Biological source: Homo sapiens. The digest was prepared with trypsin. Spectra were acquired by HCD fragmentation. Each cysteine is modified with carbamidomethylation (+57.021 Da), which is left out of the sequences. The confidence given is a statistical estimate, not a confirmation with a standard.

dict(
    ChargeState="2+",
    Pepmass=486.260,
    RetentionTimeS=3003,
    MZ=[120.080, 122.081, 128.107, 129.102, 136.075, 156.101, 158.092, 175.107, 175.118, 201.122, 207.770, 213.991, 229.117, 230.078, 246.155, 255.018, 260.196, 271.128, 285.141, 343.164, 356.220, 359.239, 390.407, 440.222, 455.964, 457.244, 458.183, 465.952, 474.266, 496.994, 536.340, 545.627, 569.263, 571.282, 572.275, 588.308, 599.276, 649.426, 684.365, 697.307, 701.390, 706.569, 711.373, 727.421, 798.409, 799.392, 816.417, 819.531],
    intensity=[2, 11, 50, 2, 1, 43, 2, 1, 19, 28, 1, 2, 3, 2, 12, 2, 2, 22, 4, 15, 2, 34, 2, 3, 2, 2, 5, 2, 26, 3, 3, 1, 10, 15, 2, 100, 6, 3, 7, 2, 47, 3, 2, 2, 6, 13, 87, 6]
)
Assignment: [Acetyl]-LDLNDLAR
Reliability: firm, 99%
Modified residues: acetylation on the N-terminus | Chemical formula: C41H70N12O15 | Matched intensity: 85% | Bond coverage: 7 of 7 | Source protein: Secretagogin (SCGN, O76038) | Taxon: Homo sapiens | Observed mass: 970.505 Da
Fragment ions:
ion	m/z
a1	128.107
b1	156.101
y1-NH3	158.092
y1	175.118
int. DL-CO	201.122
int. DL	229.117
int. ND	230.078
y2	246.155
b2	271.128
a3	356.220
y3	359.239
y4-NH3	457.244
int. DLND	458.183
y4	474.266
y5-NH3	571.282
y5	588.308
y6-NH3	684.365
y6	701.390
y7-H2O	798.409
y7-NH3	799.392
y7	816.417